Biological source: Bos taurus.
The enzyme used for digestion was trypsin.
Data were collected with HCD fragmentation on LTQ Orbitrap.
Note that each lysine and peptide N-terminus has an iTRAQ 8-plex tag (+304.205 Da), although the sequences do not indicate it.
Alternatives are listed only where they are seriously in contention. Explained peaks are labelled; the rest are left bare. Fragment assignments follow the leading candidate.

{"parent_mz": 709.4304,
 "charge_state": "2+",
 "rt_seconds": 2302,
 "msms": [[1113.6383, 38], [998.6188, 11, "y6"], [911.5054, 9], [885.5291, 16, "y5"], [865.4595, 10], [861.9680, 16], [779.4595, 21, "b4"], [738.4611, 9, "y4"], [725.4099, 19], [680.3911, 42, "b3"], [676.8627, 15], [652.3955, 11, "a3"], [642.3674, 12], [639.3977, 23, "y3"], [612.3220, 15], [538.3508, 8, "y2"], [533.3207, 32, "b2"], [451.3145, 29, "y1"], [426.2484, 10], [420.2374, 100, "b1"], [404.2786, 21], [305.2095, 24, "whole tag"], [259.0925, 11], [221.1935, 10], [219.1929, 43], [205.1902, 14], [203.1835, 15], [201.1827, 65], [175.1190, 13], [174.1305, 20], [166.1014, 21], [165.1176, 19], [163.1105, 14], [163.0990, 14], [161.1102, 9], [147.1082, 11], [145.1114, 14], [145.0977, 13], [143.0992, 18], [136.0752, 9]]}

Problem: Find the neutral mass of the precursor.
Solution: 1416.846 Da. Working: subtract the proton mass 1.00728 from the m/z, then multiply by 2.

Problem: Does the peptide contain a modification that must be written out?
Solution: None.

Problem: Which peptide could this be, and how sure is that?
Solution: DIFVTSK
Estimated confidence: near certain
Not ruled out: none

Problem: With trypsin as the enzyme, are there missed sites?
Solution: No missed cleavages.

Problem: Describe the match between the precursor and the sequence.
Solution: Using the theoretical m/z of 709.4292, one obtains an error of +1.7 ppm.

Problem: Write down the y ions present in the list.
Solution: y1, y2, y3, y4, y5 and y6.

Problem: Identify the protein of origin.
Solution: Prolow-density lipoprotein receptor-related protein 1 (LRP1, E1BGJ0), residues 690 to 696.